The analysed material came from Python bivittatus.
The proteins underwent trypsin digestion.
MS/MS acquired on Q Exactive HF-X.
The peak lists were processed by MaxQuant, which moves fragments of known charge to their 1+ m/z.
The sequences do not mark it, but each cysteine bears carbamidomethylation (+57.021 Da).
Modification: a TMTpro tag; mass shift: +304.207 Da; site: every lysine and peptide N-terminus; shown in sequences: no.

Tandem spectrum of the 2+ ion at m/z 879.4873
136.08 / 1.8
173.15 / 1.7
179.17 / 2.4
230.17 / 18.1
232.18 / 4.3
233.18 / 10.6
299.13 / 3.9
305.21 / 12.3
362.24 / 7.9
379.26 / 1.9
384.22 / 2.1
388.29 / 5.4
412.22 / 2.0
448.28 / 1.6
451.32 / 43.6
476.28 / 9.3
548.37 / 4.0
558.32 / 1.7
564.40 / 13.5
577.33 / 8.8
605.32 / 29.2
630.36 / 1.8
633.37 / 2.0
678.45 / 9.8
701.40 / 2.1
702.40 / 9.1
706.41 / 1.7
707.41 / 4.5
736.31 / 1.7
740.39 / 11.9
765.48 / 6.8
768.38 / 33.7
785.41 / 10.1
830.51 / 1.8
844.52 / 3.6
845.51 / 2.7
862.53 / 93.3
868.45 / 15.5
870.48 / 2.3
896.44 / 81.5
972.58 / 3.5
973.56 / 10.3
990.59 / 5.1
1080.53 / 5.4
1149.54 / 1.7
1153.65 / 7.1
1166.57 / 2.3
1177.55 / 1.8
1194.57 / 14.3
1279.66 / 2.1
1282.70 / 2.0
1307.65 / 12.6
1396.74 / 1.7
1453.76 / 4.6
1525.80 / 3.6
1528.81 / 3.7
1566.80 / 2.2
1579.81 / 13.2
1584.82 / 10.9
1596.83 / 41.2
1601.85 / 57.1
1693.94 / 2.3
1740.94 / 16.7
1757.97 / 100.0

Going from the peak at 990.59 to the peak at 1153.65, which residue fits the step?
The spacing of 163.06 matches tyrosine (Y), whose residue mass is 163.06.

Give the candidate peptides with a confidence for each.
  GNEYQPSNIK	99%

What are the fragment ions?
136.08,imm(Y)
299.13,internal-PSN
305.21,tag ion
362.24,b1
412.22,internal-PSNI
448.28,a2
451.32,y1
476.28,b2
564.40,y2
577.33,y7++
605.32,b3
678.45,y3
740.39,a4
765.48,y4
768.38,b4
844.52,y5-H2O
845.51,y5-NH3
862.53,y5
868.45,a5
870.48,precursor-H2O++
896.44,b5
972.58,y6-H2O
973.56,y6-NH3
990.59,y6
1080.53,b7
1153.65,y7
1166.57,a8
1177.55,b8-NH3
1194.57,b8
1279.66,a9
1282.70,y8
1307.65,b9
1396.74,y9
1757.97,precursor

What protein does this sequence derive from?
Large ribosomal subunit protein bL34m (MRPL34, A0A9F5MW77), residues 55 to 64.

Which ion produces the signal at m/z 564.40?
The signal at m/z 564.40 corresponds to y2, namely the last 2 residues (IK), charge 1+.

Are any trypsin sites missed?
It has none.